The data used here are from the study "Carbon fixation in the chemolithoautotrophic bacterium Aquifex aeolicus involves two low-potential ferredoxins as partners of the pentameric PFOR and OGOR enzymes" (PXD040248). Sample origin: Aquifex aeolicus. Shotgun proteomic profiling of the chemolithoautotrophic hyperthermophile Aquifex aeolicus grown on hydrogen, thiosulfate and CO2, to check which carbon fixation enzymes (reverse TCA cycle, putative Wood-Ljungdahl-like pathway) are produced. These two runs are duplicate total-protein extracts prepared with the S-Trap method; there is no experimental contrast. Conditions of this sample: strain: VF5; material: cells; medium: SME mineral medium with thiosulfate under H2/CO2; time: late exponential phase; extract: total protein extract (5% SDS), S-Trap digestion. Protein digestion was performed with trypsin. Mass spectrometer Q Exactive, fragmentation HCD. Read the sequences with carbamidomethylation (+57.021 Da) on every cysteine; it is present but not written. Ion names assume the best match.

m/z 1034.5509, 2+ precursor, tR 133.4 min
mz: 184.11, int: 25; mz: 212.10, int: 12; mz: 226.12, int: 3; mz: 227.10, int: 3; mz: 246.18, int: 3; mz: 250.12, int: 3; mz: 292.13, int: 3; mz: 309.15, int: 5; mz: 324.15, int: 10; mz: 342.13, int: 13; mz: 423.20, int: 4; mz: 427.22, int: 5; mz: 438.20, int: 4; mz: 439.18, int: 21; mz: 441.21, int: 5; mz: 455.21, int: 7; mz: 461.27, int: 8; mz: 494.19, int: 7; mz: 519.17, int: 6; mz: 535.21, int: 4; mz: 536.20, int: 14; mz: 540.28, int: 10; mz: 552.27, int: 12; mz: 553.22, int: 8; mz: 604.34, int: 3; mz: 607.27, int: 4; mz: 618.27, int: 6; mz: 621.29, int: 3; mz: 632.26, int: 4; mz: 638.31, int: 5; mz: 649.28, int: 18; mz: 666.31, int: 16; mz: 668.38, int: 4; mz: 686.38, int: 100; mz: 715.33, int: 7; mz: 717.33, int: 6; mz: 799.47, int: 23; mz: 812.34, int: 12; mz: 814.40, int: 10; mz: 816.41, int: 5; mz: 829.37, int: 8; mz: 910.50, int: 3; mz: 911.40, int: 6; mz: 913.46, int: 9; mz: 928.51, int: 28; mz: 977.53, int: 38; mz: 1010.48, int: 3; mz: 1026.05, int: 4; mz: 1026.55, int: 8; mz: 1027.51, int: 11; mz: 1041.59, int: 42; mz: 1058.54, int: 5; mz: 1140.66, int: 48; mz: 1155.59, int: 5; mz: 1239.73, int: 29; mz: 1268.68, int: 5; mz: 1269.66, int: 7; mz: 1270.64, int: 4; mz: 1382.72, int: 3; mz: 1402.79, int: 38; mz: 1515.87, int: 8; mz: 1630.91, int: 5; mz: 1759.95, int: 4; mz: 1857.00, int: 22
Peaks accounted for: 246.18 [y2+ +VK]; 461.27 [y5+ +GSA]; 686.38 [y7+ +PQ]; 799.47 [y8+ +I]; 928.51 [y9+ +E]; 1041.59 [y10+ +I]; 1140.66 [y11+ +V]; 1239.73 [y12+ +V]; 1402.79 [y13+ +Y]; 1515.87 [y14+ +I]; 1630.91 [y15+ +D]; 1759.95 [y16+ +E]; 1857.00 [y17+ +P]; 977.53 [y18++ +P]; 212.10 [b2+ +NP]; 309.15 [b3+ +P]; 438.20 [b4+ +E]; 666.31 [b6+ +DI]; 829.37 [b7+ +Y]; 1027.51 [b9+ +VV]; 1382.72 [b12+ +IEI]; 910.50 [y9-H2O+]; 292.13 [b3-NH3+]; 535.21 [b5-H2O+]; 536.20 [b5-NH3+]; 649.28 [b6-NH3+]; 812.34 [b7-NH3+]; 1010.48 [b9-NH3+]; 184.11 [a2+]; 638.31 [a6+]; 1026.05 [prec-NH3++]; 226.12 [int PQ]; 227.10 [int PE]; 324.15 [int PPE]; 342.13 [int PED]; 439.18 [int PPED]; 441.21 [int PQGSA]; 455.21 [int PEDI]; 540.28 [int PQGSAV]; 552.27 [int PPEDI]; 618.27 [int PEDIY]; 715.33 [int PPEDIY]; 1026.55 [prec-NH3++ isotope]
Best candidate: NPPEDIYVVIEIPQGSAVK
P(correct): 99%
Next best: n/a
PTMs: none; Molecular formula: C94H150N22O30; Calculated monoisotopic mass: 2067.0888 Da; Mass error: -0.8 ppm; Explained intensity: 85%; Bond coverage: 14 of 18; Protein match: Inorganic pyrophosphatase (ppa, O67501); Protein positions: 11-29; Observed mass: 2067.087 Da; Order not fixed by the main ion series: P13-Q14, G15-A17, V18-K19